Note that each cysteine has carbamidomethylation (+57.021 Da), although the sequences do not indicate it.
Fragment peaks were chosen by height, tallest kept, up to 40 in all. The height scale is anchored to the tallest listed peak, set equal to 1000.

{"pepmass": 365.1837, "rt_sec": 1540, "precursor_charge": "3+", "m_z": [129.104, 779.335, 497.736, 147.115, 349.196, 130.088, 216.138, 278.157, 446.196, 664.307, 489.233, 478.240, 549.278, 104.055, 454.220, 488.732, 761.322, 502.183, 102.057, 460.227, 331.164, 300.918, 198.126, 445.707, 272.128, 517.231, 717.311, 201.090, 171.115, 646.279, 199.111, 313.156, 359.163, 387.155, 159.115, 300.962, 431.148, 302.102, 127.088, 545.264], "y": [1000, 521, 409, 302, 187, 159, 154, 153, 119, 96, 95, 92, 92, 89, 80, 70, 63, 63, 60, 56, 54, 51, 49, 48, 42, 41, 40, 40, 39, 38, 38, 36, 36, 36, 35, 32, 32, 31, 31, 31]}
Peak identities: y1 = 147.12, y2 = 278.16, y3 = 349.20, y4 = 478.24, y5 = 549.28, y6 = 664.31, y7 = 779.34, y8++ = 454.22, y9++ = 497.74, b5 = 545.26, y1-H2O = 129.10, y1-NH3 = 130.09, y4-H2O = 460.23, y7-H2O = 761.32, y8-NH3++ = 445.71, y9-H2O++ = 488.73, a2 = 159.12, internal SK-H2O = 198.13, internal AE = 201.09, internal SK = 216.14, internal AEA = 272.13, internal DDA = 302.10, internal SKD-H2O = 313.16, internal SKD = 331.16, internal KDD = 359.16, internal DAEA = 387.16, internal DDAE = 431.15, internal SKDD = 446.20, immonium E = 102.06, immonium M = 104.06
Rank 1: VSKDDAEAMK
Probability: 0.99
Modified residues: none; Formula: C44H76N12O18S; Calculated monoisotopic mass: 1092.5121 Da; Precursor error: +15.7 ppm; Intensity explained: 90%; Backbone bonds with an ion: 9 of 9; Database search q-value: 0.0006; Protein's organism: Carnobacterium divergens; Measured neutral mass: 1092.529 Da; Termini: one end was not made by the enzyme; Order not shown by the fragments: none

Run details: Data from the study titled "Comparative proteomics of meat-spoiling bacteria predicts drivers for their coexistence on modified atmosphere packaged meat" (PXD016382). The sample: material: bacterial cells; medium: meat simulation medium; time: exponential growth phase. enzyme=trypsin. For these measurements the instrument was Q Exactive HF-X and fragmentation was done by HCD.